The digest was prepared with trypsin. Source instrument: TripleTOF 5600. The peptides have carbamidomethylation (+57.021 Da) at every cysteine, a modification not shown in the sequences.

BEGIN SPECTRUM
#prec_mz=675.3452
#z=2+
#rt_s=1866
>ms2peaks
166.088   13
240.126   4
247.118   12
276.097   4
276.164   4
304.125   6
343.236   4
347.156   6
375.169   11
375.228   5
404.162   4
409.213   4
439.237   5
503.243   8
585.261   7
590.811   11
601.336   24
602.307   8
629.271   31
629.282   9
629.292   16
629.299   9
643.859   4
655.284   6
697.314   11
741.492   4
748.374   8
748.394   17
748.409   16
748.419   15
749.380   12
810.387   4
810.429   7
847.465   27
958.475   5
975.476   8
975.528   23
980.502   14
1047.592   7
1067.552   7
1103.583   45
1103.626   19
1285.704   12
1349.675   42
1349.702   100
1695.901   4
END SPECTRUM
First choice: VM(+15.99)GAQVFPEVTR, probability 99%
Modified residues: oxidation on M2 | Molecular formula: C59H96N16O18S | Share of listed intensity explained: 31% | Backbone bonds with an ion: 7 of 11 | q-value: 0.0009 | Order not shown by the fragments: V1-M2, G3-A4, P8-E9, T11-R12
Peaks accounted for: 276.164 y(2) +TR | 375.228 y(3) +V | 601.336 y(5) +PE | 748.394 y(6) +F | 847.465 y(7) +V | 975.528 y(8) +Q | 1103.583 y(10) +GA | 375.169 b(4) | 602.307 b(6) +QV | 749.380 b(7) +F | 975.476 b(9) +PE | 585.261 b(6)-NH3 | 404.162 internal M(+15.99)GAQ